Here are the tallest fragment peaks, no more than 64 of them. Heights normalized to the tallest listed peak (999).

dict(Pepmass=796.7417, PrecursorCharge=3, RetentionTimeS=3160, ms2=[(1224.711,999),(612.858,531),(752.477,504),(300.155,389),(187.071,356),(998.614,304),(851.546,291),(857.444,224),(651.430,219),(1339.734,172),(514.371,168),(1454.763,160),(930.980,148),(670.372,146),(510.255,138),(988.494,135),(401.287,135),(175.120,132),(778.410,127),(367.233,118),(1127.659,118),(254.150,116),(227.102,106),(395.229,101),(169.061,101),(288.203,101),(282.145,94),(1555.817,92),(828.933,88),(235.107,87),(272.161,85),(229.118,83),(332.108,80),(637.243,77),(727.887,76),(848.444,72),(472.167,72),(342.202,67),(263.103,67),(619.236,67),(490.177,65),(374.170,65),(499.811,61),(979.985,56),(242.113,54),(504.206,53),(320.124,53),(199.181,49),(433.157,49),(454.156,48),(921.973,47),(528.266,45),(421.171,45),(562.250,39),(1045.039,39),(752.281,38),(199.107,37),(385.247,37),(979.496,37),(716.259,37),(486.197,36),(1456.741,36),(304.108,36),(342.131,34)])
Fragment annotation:
  169.061 b2-H2O
  175.120 y1
  187.071 b2
  199.107 int PE-CO
  227.102 int PE
  229.118 int LD
  235.107 int DF-CO
  263.103 int DF
  272.161 a3
  282.145 b3-H2O
  288.203 y2
  300.155 b3
  320.124 int DFG
  332.108 int TDD
  342.131 int DPE
  342.202 int LLD
  374.170 int PEF
  395.229 b4-H2O
  401.287 y3
  421.171 int DFGT
  433.157 int TTDD
  499.811 y8++
  510.255 b5-H2O
  514.371 y4
  528.266 b5
  612.858 y10++
  651.430 y5
  670.372 y11++
  727.887 y12++
  752.477 y6
  778.410 y13++
  828.933 y14++
  848.444 y15-H2O++
  851.546 y7
  857.444 y15++
  921.973 y16-H2O++
  930.980 y16++
  979.985 y17-NH3++
  988.494 y17++
  998.614 y8
  1045.039 y18++
  1127.659 y9
  1224.711 y10
  1339.734 y11
  1454.763 y12
  1555.817 y13
Putative peptide: EGLLDFGTTDDPEFVTHLLLR (99%)
Modifications: none
Formula: C108H166N26O35
Precursor error: +1.0 ppm
Bonds covered: 19 of 20
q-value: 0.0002
Residues whose order the peaks leave open: E1-G2

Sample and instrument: The sample was taken from Pocillopora acuta. Experimental condition: material: whole larvae (pool of 10); time: planula larva. enzyme=trypsin. Instrument: Q Exactive HF (fragmentation by HCD).